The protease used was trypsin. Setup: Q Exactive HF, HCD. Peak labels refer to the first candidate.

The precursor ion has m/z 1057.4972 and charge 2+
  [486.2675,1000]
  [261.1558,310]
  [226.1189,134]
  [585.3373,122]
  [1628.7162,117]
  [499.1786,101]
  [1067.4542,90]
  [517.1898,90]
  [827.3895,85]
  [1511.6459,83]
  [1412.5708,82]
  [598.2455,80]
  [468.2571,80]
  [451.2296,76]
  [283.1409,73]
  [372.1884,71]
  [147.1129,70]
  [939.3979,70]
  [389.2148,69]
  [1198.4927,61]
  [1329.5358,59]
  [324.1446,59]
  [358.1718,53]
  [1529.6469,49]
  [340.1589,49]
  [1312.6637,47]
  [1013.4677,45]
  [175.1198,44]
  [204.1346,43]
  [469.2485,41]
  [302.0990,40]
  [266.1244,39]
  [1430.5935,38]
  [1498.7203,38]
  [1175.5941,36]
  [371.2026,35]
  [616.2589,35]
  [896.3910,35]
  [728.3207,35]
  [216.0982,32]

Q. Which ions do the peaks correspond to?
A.
147.1129,y1
204.1346,y2
261.1558,y3
389.2148,y4
486.2675,y5
585.3373,y6
1175.5941,y11
1312.6637,y12
1498.7203,y13
302.0990,b3
517.1898,b5
616.2589,b6
939.3979,b8
1067.4542,b9
1198.4927,b10
1329.5358,b11
1430.5935,b12
1529.6469,b13
1628.7162,b14
371.2026,y4-H2O
372.1884,y4-NH3
499.1786,b5-H2O
598.2455,b6-H2O
1412.5708,b12-H2O
1511.6459,b13-H2O
216.0982,int(NT)
226.1189,int(PQ)
266.1244,int(HQ)
283.1409,int(PQG)
324.1446,int(WH)

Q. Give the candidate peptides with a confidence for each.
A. DDANTVWHQMMTVVPQGGK
Match confidence: secure, 99%
Other contenders: n/a

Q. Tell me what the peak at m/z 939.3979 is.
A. m/z 939.3979 represents b8, namely the first 8 residues (DDANTVWH), charge 1+.